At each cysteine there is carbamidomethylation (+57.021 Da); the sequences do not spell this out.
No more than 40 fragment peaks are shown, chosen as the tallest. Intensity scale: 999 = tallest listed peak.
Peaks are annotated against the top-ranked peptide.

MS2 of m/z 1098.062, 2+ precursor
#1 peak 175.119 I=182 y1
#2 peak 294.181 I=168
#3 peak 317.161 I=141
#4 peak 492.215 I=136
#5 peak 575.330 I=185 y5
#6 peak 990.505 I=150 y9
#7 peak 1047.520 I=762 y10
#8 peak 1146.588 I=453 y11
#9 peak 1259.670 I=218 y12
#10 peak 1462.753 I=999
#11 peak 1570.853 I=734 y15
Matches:
#1 GGTFFDPTLLVGATQDMVVAR	0.90
Mods: none; Monoisotopic mass: 2194.1092 Da; Cleavages seen: 7 of 20; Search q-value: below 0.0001; Neutral mass: 2194.109 Da

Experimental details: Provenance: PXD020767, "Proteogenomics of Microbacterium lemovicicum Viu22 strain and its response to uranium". Material from Microbacterium sp. LEw-1055 was analysed. The sample: strain: Viu22. Digestion protease: trypsin. Acquired on Q Exactive HF.